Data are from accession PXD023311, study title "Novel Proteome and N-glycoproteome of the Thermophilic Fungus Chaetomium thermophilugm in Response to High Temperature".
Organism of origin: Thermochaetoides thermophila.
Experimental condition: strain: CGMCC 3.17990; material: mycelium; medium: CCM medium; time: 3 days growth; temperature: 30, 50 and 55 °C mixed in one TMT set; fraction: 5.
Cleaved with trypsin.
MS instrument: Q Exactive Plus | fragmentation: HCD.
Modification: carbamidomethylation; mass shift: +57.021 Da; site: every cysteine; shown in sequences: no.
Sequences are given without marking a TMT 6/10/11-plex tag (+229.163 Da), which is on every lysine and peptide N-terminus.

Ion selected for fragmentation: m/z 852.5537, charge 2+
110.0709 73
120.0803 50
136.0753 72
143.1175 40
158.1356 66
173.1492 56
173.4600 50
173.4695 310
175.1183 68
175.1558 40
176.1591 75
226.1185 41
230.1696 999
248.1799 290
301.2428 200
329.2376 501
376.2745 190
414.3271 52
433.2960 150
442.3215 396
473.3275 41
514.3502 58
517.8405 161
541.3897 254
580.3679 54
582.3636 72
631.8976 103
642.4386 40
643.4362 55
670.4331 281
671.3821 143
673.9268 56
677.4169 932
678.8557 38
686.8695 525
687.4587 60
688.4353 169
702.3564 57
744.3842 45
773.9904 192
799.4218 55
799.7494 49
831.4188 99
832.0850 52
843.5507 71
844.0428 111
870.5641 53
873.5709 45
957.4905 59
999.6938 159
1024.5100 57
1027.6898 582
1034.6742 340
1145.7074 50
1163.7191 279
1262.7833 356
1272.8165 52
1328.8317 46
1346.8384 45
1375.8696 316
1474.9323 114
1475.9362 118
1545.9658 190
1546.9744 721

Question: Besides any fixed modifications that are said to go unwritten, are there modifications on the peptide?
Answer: Modifications to report: none.

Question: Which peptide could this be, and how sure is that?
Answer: VIVEKPFGK (confident, 99%)

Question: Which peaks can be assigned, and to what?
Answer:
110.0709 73 unknown
120.0803 50 imm(F)
136.0753 72 unknown
143.1175 40 unknown
158.1356 66 unknown
173.1492 56 unknown
173.4600 50 unknown
173.4695 310 unknown
175.1183 68 unknown
175.1558 40 unknown
176.1591 75 unknown
226.1185 41 unknown
230.1696 999 tag ion
248.1799 290 unknown
301.2428 200 a1
329.2376 501 b1
376.2745 190 y1
414.3271 52 a2
433.2960 150 y2
442.3215 396 b2
473.3275 41 unknown
514.3502 58 b5^2
517.8405 161 y5^2
541.3897 254 b3
580.3679 54 y3
582.3636 72 y6^2
631.8976 103 y7^2
642.4386 40 a4
643.4362 55 unknown
670.4331 281 b4
671.3821 143 unknown
673.9268 56 unknown
677.4169 932 y4
678.8557 38 unknown
686.8695 525 unknown
687.4587 60 unknown
688.4353 169 y8^2
702.3564 57 unknown
744.3842 45 unknown
773.9904 192 unknown
799.4218 55 unknown
799.7494 49 unknown
831.4188 99 unknown
832.0850 52 unknown
843.5507 71 parent-18^2
844.0428 111 parent-17^2
870.5641 53 unknown
873.5709 45 unknown
957.4905 59 unknown
999.6938 159 a5
1024.5100 57 unknown
1027.6898 582 b5
1034.6742 340 y5
1145.7074 50 y6-18
1163.7191 279 y6
1262.7833 356 y7
1272.8165 52 unknown
1328.8317 46 b8
1346.8384 45 unknown
1375.8696 316 y8
1474.9323 114 unknown
1475.9362 118 unknown
1545.9658 190 unknown
1546.9744 721 unknown

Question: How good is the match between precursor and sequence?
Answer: Theory gives m/z 852.5550; the error is then -1.5 ppm.

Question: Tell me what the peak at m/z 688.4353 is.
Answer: m/z: 688.4353 | Ion: y8^2 | Description: the last 8 residues (IVEKPFGK), charge 2+